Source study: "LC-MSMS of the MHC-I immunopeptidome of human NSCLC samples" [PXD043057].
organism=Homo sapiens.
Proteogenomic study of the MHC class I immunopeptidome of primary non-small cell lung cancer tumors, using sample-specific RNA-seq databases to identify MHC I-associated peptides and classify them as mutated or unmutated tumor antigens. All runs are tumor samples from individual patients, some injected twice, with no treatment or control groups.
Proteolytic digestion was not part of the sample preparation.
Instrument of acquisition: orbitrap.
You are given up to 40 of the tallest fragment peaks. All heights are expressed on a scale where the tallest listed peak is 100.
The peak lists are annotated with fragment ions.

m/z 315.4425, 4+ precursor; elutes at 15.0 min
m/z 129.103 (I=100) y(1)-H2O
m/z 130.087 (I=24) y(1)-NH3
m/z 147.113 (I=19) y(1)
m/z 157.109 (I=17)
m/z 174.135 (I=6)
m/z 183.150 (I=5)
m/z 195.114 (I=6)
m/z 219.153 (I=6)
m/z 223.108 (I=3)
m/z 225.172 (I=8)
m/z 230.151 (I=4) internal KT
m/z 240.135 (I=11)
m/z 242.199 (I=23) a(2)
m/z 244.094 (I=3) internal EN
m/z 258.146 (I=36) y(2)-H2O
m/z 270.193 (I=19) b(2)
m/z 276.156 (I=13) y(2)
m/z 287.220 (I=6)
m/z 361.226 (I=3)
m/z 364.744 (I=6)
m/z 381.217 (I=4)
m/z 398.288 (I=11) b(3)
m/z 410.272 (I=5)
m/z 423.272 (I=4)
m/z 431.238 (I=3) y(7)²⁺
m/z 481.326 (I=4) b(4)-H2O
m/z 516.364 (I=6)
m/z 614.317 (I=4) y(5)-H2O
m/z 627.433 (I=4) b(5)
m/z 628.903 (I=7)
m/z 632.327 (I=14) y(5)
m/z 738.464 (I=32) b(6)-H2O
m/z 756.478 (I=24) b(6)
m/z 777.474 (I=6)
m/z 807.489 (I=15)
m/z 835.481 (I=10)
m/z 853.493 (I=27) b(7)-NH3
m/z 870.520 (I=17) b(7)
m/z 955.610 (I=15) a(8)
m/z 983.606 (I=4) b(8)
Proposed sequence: RLKTKENLEK (firm, 99%)
PTMs: none; Molecular formula: C54H99N17O17; Calculated mass: 1257.7405 Da; Precursor mass error: +0.3 ppm; Matched intensity: 75%; Backbone bonds with an ion: 7 of 9; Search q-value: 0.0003; Protein: Caveolae-associated protein 1 (CAVIN1, Q6NZI2); Taxon: Homo sapiens; Neutral mass: 1257.741 Da